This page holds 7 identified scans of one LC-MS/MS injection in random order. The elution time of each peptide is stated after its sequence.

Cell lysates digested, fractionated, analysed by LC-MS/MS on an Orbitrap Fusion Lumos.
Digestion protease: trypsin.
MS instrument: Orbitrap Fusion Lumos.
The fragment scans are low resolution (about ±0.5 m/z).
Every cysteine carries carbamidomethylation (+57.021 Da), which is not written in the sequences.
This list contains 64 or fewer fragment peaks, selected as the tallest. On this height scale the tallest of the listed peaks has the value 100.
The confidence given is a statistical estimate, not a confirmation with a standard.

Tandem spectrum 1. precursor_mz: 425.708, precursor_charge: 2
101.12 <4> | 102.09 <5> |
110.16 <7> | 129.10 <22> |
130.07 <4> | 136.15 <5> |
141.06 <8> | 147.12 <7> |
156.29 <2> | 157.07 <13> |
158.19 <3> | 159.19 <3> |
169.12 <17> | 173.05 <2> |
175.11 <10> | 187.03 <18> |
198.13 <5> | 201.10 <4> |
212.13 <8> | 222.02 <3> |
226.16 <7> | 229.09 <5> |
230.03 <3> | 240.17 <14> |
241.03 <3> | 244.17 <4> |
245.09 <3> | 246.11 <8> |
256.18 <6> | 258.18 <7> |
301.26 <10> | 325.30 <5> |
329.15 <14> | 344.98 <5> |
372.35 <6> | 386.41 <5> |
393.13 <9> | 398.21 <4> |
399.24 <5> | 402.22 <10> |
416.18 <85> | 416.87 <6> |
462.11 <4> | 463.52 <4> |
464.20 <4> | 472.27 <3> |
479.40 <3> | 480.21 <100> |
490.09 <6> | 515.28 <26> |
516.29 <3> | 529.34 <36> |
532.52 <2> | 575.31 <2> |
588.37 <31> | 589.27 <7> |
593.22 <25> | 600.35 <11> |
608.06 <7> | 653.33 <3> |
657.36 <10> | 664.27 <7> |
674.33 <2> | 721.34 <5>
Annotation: 175.11 = y1, 246.11 = y2, 393.13 = y3, 480.21 = y4, 593.22 = y5, 664.27 = y6, 721.34 = y7, 187.03 = b2, 258.18 = b3, 157.07 = y1-H2O, 229.09 = y2-NH3, 575.31 = y5-H2O, 169.12 = b2-H2O, 240.17 = b3-H2O, 102.09 = a1
Top candidate: EGALSM[Oxidation]AR
Confidence in the match: 99%
Recorded at 3.5 min

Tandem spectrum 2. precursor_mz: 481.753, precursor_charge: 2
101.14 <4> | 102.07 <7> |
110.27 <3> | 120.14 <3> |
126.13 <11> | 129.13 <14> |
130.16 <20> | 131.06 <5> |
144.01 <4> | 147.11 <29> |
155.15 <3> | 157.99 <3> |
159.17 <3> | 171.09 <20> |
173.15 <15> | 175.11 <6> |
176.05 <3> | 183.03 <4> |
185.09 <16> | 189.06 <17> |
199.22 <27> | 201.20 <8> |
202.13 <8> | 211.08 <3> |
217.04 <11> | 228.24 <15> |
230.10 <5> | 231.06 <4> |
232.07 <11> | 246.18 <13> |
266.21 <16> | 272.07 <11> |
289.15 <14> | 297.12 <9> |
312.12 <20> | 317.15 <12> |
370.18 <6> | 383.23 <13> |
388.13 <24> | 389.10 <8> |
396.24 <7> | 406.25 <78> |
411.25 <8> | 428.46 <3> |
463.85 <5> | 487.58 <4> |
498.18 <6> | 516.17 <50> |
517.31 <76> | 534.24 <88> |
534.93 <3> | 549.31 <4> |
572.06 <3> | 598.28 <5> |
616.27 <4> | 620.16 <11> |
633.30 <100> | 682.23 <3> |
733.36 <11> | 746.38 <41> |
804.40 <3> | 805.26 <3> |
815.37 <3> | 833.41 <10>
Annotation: 147.11 = y1, 246.18 = y2, 406.25 = y3, 534.24 = y4, 633.30 = y5, 317.15 = y5++, 746.38 = y6, 833.41 = y7, 217.04 = b2, 129.13 = y1-H2O, 130.16 = y1-NH3, 228.24 = y2-H2O, 388.13 = y3-H2O, 616.27 = y5-NH3, 815.37 = y7-H2O, 312.12 = b3-H2O, 411.25 = b4-H2O, 102.07 = a1, 189.06 = a2, 389.10 = y3-H2O 13C
Top candidate: ESLVQCVK
Confidence in the match: 99%
Recorded at 6.2 min

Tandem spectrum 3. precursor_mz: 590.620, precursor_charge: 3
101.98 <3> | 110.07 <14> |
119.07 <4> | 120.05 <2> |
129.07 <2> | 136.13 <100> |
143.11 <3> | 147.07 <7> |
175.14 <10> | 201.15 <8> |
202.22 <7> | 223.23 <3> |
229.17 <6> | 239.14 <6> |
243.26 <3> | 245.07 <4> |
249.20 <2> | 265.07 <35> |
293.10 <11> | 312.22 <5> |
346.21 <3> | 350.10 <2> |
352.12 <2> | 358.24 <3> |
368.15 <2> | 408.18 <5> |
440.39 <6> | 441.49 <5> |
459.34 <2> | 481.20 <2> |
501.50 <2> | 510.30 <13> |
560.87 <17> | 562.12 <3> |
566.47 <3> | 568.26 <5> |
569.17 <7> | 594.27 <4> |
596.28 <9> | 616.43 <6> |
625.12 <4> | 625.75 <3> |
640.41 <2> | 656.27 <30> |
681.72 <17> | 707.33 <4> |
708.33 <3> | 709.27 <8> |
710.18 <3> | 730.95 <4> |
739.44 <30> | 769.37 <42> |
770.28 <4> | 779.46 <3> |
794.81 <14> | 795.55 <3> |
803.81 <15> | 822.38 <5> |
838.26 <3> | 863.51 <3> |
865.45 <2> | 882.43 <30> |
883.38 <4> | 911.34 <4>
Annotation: 175.14 = y1, 312.22 = y2, 569.17 = y4, 656.27 = y5, 769.37 = y6, 882.43 = y7, 510.30 = y8++, 560.87 = y9++, 681.72 = y11++, 739.44 = y12++, 803.81 = y13++, 293.10 = b2, 408.18 = b3, 794.81 = y13-H2O++, 265.07 = a2, 110.07 = Imm-H, 136.13 = Imm-Y, 770.28 = y6 13C, 883.38 = y7 13C
Top candidate: YEDLETHLLSEQHR
Confidence in the match: 99%
Recorded at 7.7 min

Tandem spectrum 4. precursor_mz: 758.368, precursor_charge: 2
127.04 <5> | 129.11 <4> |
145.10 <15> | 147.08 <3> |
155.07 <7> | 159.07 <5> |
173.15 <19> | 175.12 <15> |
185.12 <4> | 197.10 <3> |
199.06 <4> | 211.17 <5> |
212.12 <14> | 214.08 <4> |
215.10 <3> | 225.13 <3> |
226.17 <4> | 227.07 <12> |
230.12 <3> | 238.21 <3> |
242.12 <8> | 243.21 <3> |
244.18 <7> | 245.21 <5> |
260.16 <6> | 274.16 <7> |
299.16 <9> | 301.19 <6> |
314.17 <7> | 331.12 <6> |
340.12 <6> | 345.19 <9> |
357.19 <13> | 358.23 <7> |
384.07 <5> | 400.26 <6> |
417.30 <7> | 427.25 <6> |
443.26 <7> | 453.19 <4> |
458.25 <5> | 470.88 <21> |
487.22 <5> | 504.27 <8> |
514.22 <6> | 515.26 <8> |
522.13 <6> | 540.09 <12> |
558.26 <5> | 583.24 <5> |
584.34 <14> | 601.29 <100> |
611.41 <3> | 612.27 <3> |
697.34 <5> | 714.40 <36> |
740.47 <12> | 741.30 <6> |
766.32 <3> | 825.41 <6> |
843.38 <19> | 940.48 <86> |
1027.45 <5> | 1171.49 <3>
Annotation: 175.12 = y1, 417.30 = y3, 504.27 = y4, 601.29 = y5, 714.40 = y6, 843.38 = y7, 940.48 = y8, 470.88 = y8++, 1027.45 = y9, 514.22 = y9++, 173.15 = b2, 230.12 = b3, 345.19 = b4, 400.26 = y3-NH3, 487.22 = y4-NH3, 583.24 = y5-H2O, 584.34 = y5-NH3, 697.34 = y6-NH3, 825.41 = y7-H2O, 155.07 = b2-H2O, 212.12 = b3-H2O, 384.07 = b5-H2O, 558.26 = b7-H2O, 145.10 = a2
Top candidate: ATGDGSSPELPSLER
Confidence in the match: 99%
Recorded at 9.3 min

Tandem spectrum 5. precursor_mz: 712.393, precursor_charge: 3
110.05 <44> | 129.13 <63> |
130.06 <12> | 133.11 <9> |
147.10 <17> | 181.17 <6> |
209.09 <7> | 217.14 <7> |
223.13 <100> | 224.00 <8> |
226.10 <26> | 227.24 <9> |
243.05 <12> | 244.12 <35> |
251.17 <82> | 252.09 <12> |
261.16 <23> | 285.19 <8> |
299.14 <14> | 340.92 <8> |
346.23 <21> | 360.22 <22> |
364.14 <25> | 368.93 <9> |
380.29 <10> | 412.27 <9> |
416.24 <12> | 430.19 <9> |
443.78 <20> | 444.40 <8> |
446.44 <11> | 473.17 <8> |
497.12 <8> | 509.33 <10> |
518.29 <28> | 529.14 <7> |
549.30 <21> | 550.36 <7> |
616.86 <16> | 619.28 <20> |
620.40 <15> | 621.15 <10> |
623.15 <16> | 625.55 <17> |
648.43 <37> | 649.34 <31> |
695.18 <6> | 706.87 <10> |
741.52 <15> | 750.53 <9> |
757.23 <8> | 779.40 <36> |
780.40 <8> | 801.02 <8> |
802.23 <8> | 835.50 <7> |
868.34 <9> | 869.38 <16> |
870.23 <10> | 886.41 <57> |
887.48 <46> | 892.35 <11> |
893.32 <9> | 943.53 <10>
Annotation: 147.10 = y1, 261.16 = y2, 360.22 = y3, 518.29 = y5, 619.28 = y6, 251.17 = b2, 364.14 = b3, 549.30 = b5, 648.43 = b6, 779.40 = b7, 625.55 = b11++, 129.13 = y1-H2O, 244.12 = y2-NH3, 346.23 = b3-H2O, 223.13 = a2, 886.41 = y9 or y17++, 110.05 = Imm-H, 550.36 = b5 13C, 780.40 = b7 13C
Top candidate: HLIGQVMIDKNPGITSAVNK
Confidence in the match: 99%
Recorded at 9.1 min

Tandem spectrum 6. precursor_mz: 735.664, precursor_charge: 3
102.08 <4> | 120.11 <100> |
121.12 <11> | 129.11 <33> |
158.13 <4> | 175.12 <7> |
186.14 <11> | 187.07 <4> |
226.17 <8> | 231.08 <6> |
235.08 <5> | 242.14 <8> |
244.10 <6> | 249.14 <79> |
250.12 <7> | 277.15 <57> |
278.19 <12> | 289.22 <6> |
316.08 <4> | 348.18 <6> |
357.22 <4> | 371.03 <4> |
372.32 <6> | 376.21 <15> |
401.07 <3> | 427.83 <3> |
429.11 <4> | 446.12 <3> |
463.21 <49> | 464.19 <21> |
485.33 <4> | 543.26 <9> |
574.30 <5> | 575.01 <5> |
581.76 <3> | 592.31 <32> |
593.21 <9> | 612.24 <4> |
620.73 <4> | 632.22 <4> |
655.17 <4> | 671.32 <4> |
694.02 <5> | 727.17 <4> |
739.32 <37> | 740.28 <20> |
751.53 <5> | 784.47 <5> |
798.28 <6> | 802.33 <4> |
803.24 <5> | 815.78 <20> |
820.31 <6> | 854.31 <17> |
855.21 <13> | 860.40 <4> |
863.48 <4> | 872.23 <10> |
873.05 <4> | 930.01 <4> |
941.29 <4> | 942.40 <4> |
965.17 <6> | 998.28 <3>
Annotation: 175.12 = y1, 289.22 = y3, 376.21 = y4, 592.31 = y6, 739.32 = y7, 854.31 = y8, 694.02 = y13++, 751.53 = y14++, 815.78 = y15++, 965.17 = y18++, 277.15 = b2, 348.18 = b3, 158.13 = y1-NH3, 574.30 = y6-H2O, 802.33 = b7-NH3, 249.14 = a2, 463.21 = y5 or b4, 872.23 = y16++ or b15++, 120.11 = Imm-F, 593.21 = y6 13C, 740.28 = y7 13C
Top candidate: FEADLKDKMEGSDFESSGGR
Confidence in the match: 99%
Recorded at 8.0 min

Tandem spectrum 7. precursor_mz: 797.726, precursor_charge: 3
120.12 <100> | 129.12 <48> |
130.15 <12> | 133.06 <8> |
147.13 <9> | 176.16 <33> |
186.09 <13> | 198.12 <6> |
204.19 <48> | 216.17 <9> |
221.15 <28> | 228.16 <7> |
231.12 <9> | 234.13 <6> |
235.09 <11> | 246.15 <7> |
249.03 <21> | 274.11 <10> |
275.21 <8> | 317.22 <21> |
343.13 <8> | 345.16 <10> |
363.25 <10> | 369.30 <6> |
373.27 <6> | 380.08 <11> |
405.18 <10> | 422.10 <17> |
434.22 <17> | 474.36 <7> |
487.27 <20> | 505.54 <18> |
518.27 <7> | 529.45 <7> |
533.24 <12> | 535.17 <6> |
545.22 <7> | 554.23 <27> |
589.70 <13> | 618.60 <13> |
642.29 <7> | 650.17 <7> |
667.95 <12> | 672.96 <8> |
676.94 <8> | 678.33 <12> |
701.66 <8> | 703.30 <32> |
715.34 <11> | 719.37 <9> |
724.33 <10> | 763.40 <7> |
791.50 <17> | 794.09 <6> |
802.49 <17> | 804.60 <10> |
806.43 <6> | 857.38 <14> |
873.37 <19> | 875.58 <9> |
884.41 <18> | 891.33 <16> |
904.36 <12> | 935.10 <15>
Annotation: 147.13 = y1, 204.19 = y2, 317.22 = y3, 487.27 = y5, 703.30 = y7, 802.49 = y8, 873.37 = y9, 554.23 = y11++, 618.60 = y12++, 667.95 = y13++, 804.60 = y15++, 884.41 = y16++, 935.10 = y17++, 249.03 = b2, 363.25 = b3, 129.12 = y1-H2O, 186.09 = y2-H2O, 545.22 = y11-H2O++, 231.12 = b2-H2O, 345.16 = b3-H2O, 221.15 = a2, 715.34 = y19+++ or y14-H2O++, 120.12 = Imm-F
Top candidate: FTNCTCCIVKPHAVSEGLLGK
Confidence in the match: 99%
Recorded at 8.6 min